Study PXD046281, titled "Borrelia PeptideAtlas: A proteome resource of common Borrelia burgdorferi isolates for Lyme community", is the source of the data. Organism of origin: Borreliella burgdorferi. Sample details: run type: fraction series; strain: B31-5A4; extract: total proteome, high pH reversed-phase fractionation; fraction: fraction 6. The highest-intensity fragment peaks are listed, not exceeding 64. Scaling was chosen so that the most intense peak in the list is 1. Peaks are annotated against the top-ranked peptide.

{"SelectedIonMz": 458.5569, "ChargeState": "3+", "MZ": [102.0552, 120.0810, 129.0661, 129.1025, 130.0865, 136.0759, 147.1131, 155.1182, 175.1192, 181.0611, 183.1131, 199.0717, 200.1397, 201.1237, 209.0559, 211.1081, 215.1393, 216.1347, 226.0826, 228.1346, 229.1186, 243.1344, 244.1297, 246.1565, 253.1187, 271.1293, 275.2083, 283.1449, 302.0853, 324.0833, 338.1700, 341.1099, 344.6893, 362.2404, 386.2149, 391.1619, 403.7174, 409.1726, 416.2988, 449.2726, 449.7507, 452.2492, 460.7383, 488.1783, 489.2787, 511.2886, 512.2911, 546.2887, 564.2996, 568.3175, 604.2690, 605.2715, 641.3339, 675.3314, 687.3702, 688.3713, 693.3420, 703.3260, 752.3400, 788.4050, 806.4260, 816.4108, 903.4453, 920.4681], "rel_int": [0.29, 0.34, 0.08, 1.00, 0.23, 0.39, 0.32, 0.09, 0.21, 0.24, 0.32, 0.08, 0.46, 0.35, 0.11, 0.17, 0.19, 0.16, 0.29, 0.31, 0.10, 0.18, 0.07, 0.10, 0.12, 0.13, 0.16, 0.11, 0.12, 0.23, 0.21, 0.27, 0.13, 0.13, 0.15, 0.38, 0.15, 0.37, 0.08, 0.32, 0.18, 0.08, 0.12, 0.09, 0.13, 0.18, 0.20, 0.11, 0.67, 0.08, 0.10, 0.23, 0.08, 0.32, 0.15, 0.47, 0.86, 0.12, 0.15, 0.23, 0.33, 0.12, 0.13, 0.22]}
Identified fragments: 147.1131 y1 +K; 275.2083 y2 +K; 362.2404 y3 +S; 449.2726 y4 +S; 564.2996 y5 +D; 693.3420 y6 +E; 806.4260 y7 +L; 403.7174 y7++; 920.4681 y8 +N; 460.7383 y8++; 226.0826 b2 +(-18.01)-EN; 341.1099 b3 +D; 129.1025 y1-H2O; 130.0865 y1-NH3; 216.1347 y4-H2O++; 546.2887 y5-H2O; 675.3314 y6-H2O; 338.1700 y6-H2O++; 903.4453 y8-NH3; 209.0559 b2-NH3; 324.0833 b3-NH3; 605.2715 b11-H2O++; 102.0552 Imm-E
Peptide: (-18.01)-ENDLNLEDSSKK
Conf.: confident
Next best: none
Mods: cyclisation to pyroglutamate on the N-terminus
Theoretical neutral mass: 1372.6470 Da
Matched intensity: 47%
Backbone bonds with an ion: 10 of 11
Neutral mass: 1372.649 Da
Order not shown by the fragments: E1-N2